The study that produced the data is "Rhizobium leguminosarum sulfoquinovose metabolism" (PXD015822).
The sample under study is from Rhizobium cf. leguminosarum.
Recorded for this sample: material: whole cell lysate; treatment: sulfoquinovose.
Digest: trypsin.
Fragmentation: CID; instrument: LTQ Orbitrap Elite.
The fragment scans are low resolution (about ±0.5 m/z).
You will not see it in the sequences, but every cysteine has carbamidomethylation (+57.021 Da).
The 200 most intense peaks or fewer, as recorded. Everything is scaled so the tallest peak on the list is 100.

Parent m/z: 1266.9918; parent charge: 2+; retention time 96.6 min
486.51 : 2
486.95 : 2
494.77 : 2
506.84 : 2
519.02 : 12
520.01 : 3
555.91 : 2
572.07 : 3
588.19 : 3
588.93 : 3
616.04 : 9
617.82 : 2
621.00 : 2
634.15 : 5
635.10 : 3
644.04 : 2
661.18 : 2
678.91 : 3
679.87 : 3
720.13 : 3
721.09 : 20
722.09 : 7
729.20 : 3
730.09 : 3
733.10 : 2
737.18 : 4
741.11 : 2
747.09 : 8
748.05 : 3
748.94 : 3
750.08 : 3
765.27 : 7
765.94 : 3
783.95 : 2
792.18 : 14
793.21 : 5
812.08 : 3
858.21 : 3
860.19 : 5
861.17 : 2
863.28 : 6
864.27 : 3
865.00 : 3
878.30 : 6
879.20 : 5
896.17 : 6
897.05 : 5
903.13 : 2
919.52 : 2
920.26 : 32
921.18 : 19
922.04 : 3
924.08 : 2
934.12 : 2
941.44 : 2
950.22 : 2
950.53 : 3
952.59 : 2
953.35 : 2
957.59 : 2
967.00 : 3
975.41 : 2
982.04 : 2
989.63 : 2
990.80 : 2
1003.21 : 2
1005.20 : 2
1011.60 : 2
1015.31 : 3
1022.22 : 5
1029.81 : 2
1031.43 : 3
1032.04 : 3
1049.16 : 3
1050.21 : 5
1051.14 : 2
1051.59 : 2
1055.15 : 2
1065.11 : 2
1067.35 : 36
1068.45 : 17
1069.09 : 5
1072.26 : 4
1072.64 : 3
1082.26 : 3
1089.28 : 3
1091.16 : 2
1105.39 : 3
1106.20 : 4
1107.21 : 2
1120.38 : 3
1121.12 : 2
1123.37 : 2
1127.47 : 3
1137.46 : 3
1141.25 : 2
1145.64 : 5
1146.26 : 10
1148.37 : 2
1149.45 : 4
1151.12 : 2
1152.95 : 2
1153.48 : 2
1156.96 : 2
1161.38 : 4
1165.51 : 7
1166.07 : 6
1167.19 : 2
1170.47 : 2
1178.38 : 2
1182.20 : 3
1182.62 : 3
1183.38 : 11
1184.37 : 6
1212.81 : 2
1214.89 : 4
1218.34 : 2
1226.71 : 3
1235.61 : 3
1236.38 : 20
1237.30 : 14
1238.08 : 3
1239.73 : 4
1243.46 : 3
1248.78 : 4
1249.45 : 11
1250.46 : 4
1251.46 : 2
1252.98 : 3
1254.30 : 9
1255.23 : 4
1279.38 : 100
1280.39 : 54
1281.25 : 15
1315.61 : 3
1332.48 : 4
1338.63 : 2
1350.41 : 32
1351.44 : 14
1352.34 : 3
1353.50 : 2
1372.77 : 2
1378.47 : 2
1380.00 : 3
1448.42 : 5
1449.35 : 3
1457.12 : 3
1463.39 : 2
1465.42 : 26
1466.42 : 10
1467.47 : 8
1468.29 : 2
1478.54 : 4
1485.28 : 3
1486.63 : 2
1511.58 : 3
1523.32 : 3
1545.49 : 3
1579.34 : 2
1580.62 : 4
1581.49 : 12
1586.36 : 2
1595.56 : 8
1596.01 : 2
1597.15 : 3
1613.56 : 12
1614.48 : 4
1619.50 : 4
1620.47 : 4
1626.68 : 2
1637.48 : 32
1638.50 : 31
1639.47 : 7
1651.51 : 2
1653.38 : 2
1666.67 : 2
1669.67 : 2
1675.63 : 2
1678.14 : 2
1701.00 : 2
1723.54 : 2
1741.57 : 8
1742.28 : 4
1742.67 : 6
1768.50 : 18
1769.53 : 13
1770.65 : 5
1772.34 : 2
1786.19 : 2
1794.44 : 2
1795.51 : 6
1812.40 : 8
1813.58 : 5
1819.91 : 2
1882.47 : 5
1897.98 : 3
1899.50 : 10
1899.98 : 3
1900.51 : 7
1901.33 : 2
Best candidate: ELFDEMMGDDAPDFGAASDGDGDR
How sure: 0.99
Other contenders: nothing close
PTMs: none
Mass error: -0.1 ppm
Matched intensity: 56%
Cleavages seen: 13 of 23
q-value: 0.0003
Observed mass: 2531.969 Da
Residues the ladder does not order: E1-L2, F3-E5, G8-D9, P12-D13, S18-D19, G20-R24
Assigned peaks: y5 at 519.02, y5 isotope at 520.01, b5-H2O or y6-H2O at 616.04, y7 at 721.09, y7 isotope at 722.09, a6 at 737.18, b6 at 765.27, y8 at 792.18, y8 isotope at 793.21, y9 at 863.28, y9 isotope at 864.27, b7-H2O at 878.30, b7 at 896.17, y10 at 920.26, y10 isotope at 921.18, y11 at 1067.35, y11 isotope at 1068.45, y22^2 at 1146.26, b10 at 1183.38, b10 isotope at 1184.37, b11-H2O at 1236.38, b11-H2O isotope at 1237.30, b11 at 1254.30, b11 isotope at 1255.23, y13 at 1279.38, y13 isotope at 1280.39, y14 at 1350.41, y15 at 1465.42, b13 at 1466.42, b13 isotope at 1467.47, b14-H2O at 1595.56, b14 at 1613.56, b14 isotope at 1614.48, y17-H2O at 1619.50, y17 at 1637.48, y17 isotope at 1638.50, b16-H2O at 1723.54, b16 at 1741.57, y18 at 1768.50, y18 isotope at 1769.53, y19 at 1899.50